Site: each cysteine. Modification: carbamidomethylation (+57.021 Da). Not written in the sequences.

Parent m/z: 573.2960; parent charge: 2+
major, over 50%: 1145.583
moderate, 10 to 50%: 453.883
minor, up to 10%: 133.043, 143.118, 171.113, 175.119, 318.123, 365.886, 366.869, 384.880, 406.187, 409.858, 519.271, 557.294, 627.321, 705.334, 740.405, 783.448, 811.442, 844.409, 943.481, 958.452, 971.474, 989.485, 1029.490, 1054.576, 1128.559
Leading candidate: VANRGEIACR
Confidence in the match: 99%
PTMs: only the fixed ones | Formula: C45H80N18O15S | Calculated monoisotopic mass: 1144.5771 Da | Precursor mass error: +0.3 ppm | Matched intensity: 77% | Bond coverage: 6 of 9 | Protein: Propionyl-CoA carboxylase alpha chain, mitochondrial (PCCA, P05165) | Residues: 68-77 | Measured neutral mass: 1144.577 Da
Peak annotations:
m/z 1145.583: precursor
m/z 705.334: y6
m/z 958.452: y8-NH3
m/z 175.119: y1
m/z 811.442: b8
m/z 1029.490: y9-NH3
m/z 627.321: b6
m/z 519.271: y4
m/z 740.405: b7
m/z 143.118: a2
m/z 318.123: y2-NH3
m/z 844.409: y7-NH3
m/z 971.474: b9
m/z 171.113: b2
m/z 406.187: y3
m/z 783.448: a8
m/z 943.481: a9
m/z 133.043: Imm-C(cam)

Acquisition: The biological source of the sample is Homo sapiens. Conditions of this sample: strain: HEK293T; material: cell lysate pulldown; extract: neutravidin affinity pulldown. The protein sample was treated with trypsin for digestion. Note that the instrument was Orbitrap Exploris 480. Processing: isotope clusters collapsed and converted to charge 1; other peaks left as measured.